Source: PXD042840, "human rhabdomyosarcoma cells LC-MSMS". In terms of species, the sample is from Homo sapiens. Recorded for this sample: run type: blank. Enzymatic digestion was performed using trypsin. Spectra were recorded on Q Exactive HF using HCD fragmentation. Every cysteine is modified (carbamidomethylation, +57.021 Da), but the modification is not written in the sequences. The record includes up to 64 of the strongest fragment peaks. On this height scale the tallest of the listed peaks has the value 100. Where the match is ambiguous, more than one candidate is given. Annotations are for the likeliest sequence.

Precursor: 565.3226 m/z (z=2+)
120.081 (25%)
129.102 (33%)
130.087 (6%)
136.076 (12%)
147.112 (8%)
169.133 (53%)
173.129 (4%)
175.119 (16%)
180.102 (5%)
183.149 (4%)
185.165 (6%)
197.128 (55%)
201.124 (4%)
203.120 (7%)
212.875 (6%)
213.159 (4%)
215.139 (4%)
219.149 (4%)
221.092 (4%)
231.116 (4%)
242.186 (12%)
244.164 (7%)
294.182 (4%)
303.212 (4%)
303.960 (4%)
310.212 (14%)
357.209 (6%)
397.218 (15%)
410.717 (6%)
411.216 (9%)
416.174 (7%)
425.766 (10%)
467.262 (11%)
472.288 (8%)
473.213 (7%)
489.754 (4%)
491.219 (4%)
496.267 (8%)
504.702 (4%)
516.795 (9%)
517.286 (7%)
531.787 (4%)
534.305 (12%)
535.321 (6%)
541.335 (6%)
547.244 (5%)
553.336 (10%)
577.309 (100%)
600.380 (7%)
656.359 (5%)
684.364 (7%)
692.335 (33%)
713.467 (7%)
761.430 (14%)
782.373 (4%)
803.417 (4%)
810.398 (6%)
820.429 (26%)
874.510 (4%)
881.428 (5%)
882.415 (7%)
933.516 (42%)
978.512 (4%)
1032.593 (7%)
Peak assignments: 175.119 y1 +R, 577.309 y5, 692.335 y6 +D, 820.429 y7 +K, 410.717 y7++, 933.516 y8 +L, 467.262 y8++, 1032.593 y9 +V, 516.795 y9++, 197.128 b2 +PV, 310.212 b3 +L, 553.336 b5 +KD, 535.321 b5-H2O, 169.133 a2, 185.165 VL-CO internal, 213.159 VL internal, 242.186 LK internal, 120.081 Imm-F
Top hit: PVLKDPASFR
How sure: 0.99
Not ruled out: nothing close
Precursor error: +1.3 ppm
Share of listed intensity explained: 58%
Cleavages seen: 6 of 9
Species: Homo sapiens
Residues whose order the peaks leave open: P6-F9